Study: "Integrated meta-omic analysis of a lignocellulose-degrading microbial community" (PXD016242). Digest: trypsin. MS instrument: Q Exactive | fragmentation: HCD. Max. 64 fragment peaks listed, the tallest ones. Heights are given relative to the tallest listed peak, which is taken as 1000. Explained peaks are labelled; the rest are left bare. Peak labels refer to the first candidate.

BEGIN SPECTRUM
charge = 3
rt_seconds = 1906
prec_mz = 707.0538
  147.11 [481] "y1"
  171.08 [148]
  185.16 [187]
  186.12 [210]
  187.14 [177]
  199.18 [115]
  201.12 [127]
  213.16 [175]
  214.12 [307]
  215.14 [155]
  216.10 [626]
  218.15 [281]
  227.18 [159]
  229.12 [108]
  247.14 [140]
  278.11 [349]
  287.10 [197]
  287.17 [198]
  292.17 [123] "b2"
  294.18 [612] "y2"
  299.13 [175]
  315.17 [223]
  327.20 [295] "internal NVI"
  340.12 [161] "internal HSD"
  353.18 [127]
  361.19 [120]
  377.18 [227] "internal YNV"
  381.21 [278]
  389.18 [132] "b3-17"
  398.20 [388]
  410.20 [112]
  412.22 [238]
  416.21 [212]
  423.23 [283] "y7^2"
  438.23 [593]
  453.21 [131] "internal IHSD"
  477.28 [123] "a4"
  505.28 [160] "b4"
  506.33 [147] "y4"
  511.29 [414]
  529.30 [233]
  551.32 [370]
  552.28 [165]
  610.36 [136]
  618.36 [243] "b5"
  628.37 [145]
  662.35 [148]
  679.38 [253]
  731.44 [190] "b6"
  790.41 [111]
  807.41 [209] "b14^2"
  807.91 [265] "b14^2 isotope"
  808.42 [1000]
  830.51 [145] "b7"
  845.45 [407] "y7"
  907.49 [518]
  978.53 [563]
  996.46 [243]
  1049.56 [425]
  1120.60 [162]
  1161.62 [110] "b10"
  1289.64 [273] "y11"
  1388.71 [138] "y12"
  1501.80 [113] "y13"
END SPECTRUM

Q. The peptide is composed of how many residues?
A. Residues: 18.

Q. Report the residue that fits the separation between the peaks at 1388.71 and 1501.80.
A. A difference of 113.09 is observed; it matches leucine or isoleucine (L/I), residue mass 113.08.

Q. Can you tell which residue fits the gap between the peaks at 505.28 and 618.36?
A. Subtraction gives 113.08, which matches the residue mass of leucine or isoleucine (L/I) (113.08).

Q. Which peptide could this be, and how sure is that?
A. KYNVILVSDEIHSDLVFK
Conf.: very high
Other possibilities: n/a